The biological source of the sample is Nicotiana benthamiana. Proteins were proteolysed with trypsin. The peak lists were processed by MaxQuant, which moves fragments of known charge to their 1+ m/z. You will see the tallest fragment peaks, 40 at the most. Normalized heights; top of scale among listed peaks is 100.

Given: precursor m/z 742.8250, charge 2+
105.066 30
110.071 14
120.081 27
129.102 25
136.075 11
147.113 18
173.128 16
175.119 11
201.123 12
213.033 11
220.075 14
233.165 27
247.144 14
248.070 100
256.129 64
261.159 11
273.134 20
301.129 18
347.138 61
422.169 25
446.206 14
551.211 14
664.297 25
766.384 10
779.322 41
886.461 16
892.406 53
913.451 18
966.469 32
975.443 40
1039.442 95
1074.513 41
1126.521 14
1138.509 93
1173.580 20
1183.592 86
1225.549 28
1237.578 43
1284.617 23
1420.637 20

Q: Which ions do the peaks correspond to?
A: 147.11 y1 +K; 422.17 y3 +C[Carbamidomethyl]D; 551.21 y4 +E; 664.30 y5 +L; 779.32 y6 +D; 892.41 y7 +L; 1039.44 y8 +M[Oxidation]; 1138.51 y9 +V; 1237.58 y10 +V; 248.07 b2 +SC[Carbamidomethyl]; 347.14 b3 +V; 446.21 b4 +V; 129.10 y1-H2O; 975.44 y8-CH4SO; 1074.51 y9-CH4SO; 1173.58 y10-CH4SO; 220.08 a2

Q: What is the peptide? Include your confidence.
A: SC[Carbamidomethyl]VVM[Oxidation]LDLEC[Carbamidomethyl]DK - 0.99